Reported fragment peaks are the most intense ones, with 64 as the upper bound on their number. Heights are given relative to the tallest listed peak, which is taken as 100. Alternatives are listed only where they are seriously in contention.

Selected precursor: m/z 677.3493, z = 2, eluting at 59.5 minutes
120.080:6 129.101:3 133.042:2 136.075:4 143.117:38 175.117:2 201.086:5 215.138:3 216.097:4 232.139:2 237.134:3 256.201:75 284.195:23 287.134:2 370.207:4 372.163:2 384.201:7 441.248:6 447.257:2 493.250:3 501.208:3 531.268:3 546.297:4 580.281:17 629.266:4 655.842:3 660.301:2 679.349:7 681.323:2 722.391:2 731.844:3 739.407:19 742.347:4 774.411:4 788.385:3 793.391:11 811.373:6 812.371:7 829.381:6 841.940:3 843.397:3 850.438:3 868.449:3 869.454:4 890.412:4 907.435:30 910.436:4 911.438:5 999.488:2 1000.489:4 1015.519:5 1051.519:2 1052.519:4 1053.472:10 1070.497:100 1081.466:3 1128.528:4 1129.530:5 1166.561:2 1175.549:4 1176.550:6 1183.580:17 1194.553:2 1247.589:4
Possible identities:
* [Carbamidomethyl]-LLYNNVSNFGR	85%
PTMs: carbamidomethylation on the N-terminus; Formula: C60H92N18O18; Calculated monoisotopic mass: 1352.6837 Da; Explained intensity: 66%; Bond coverage: 9 of 10; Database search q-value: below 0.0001; Protein match: Clathrin heavy chain 1 (CLTC, Q00610); Position in protein: 1216-1226; Observed mass: 1352.684 Da; Order not shown by the fragments: N8-F9
Peak labels:
120.080 6 F immonium
129.101 3 unassigned
133.042 2 unassigned
136.075 4 Y immonium
143.117 38 a1
175.117 2 y1
201.086 5 unassigned
215.138 3 unassigned
216.097 4 unassigned
232.139 2 y2
237.134 3 unassigned
256.201 75 a2
284.195 23 b2
287.134 2 unassigned
370.207 4 unassigned
372.163 2 unassigned
384.201 7 unassigned
441.248 6 unassigned
447.257 2 b3
493.250 3 y4
501.208 3 unassigned
531.268 3 unassigned
546.297 4 unassigned
580.281 17 y5
629.266 4 unassigned
655.842 3 unassigned
660.301 2 unassigned
679.349 7 y6
681.323 2 unassigned
722.391 2 unassigned
731.844 3 unassigned
739.407 19 unassigned
742.347 4 unassigned
774.411 4 b6
788.385 3 unassigned
793.391 11 y7
811.373 6 unassigned
812.371 7 unassigned
829.381 6 unassigned
841.940 3 unassigned
843.397 3 unassigned
850.438 3 unassigned
868.449 3 unassigned
869.454 4 unassigned
890.412 4 y8-NH3
907.435 30 y8
910.436 4 unassigned
911.438 5 unassigned
999.488 2 unassigned
1000.489 4 unassigned
1015.519 5 unassigned
1051.519 2 unassigned
1052.519 4 unassigned
1053.472 10 y9-NH3
1070.497 100 y9
1081.466 3 unassigned
1128.528 4 unassigned
1129.530 5 unassigned
1166.561 2 y10-NH3
1175.549 4 unassigned
1176.550 6 unassigned
1183.580 17 y10
1194.553 2 unassigned
1247.589 4 unassigned

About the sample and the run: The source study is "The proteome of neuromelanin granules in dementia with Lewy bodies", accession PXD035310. The sample was taken from Homo sapiens. Digestion was done with trypsin. Note that the data were acquired on Orbitrap Fusion Lumos with HCD fragmentation.